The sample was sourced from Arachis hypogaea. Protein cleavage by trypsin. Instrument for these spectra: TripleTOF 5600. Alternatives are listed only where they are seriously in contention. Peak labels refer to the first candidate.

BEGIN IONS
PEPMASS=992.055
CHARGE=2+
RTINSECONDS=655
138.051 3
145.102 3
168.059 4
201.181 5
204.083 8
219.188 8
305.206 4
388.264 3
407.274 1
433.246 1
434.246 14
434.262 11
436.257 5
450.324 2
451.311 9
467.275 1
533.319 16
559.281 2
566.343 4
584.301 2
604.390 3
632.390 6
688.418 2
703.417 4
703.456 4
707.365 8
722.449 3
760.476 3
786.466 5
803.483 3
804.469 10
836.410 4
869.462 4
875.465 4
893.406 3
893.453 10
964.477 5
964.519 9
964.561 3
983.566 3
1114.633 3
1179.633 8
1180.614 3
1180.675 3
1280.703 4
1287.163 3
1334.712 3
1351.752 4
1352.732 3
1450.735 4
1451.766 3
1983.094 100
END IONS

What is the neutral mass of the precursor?
From (m/z − 1.00728) × 2 we get 1982.095 Da.

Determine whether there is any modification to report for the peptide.
The answer is yes: an iTRAQ 8-plex tag on the N-terminus and an iTRAQ 8-plex tag on K13.

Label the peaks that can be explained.
434.26	b1
451.31	y1
533.32	b2
566.34	y2
604.39	a3
632.39	b3
703.42	b4
786.47	b5-H2O
804.47	b5
869.46	y5
1114.63	b8
1179.63	y8
1450.74	y11

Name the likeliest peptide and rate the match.
[iTRAQ8plex]-EVVATPNVTSDDK[iTRAQ8plex]
Posterior probability: 99%
Also possible: none close

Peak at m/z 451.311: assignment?
The ion y1 accounts for m/z 451.311: the last residue (K), charge 1+.

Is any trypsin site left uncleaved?
No missed cleavages.

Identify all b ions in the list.
b1, b2, b3, b4, b5 and b8.

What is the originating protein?
Agenet domain-containing protein (Ahy_B09g096273, A0A444XJI9), residues 190 to 202 (other genes whose proteins hold it: 2).